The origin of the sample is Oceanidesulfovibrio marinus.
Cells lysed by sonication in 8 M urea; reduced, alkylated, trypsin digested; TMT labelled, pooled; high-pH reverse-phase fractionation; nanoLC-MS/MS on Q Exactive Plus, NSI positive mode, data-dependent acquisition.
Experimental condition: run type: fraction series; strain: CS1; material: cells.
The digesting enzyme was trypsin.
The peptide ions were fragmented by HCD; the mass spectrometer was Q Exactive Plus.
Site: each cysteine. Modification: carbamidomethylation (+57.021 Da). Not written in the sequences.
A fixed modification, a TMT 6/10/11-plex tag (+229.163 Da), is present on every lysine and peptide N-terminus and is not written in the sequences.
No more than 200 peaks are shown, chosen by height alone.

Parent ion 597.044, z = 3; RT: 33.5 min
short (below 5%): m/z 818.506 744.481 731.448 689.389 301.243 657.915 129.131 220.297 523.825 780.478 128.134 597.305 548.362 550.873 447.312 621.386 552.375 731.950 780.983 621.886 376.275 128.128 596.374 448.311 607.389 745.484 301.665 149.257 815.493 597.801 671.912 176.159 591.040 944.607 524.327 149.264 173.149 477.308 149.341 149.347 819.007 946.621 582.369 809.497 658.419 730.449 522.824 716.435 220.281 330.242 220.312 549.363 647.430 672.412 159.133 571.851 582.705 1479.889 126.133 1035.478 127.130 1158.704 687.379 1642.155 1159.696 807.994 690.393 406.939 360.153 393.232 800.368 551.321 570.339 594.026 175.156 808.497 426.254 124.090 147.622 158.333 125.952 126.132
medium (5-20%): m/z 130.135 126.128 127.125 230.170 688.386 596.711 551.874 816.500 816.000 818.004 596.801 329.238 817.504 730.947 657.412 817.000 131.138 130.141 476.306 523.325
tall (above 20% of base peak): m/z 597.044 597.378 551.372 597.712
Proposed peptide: VFPDKPVTAK - 99%
Formula: C76[13C]12H144N15[15N]3O20 | Calculated mass: 1788.1118 Da | Explained intensity: 80% | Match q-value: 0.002 | Protein: Large ribosomal subunit protein uL16 (rplP, A0A6P1ZD95) | Location: 68-77 | Observed mass: 1788.110 Da | Residues the ladder does not order: P3-D4
Explained peaks: 126.128 (reporter ion); 126.132 (reporter ion); 126.133 (reporter ion); 127.125 (reporter ion); 127.130 (reporter ion); 128.128 (reporter ion); 128.134 (reporter ion); 129.131 (reporter ion); 130.135 (reporter ion); 130.141 (reporter ion); 131.138 (reporter ion); 230.170 (tag ion); 301.243 (a1); 329.238 (b1); 330.242 (b1+i); 360.153 (internal FPD); 376.275 (y1); 447.312 (y2); 476.306 (b2); 477.308 (b2+i); 523.325 (b5(2+)); 523.825 (b5(2+)+i); 524.327 (b5(2+)+2i); 548.362 (y3); 549.363 (y3+i); 551.372 (y6(2+)); 551.874 (y6(2+)+i); 552.375 (y6(2+)+2i); 571.851 (b6(2+)); 591.040 (precursor-H2O(3+)); 597.044 (precursor(3+)); 597.378 (precursor(3+)+i); 597.712 (precursor(3+)+2i); 621.386 (b7(2+)); 621.886 (b7(2+)+i); 647.430 (y4); 657.412 (y8(2+)); 657.915 (y8(2+)+i); 658.419 (y8(2+)+2i); 671.912 (b8(2+)); 672.412 (b8(2+)+i); 688.386 (b4); 689.389 (b4+i); 690.393 (b4+2i); 730.947 (y9(2+)); 731.448 (y9(2+)+i); 731.950 (y9(2+)+2i); 744.481 (y5); 745.484 (y5+i)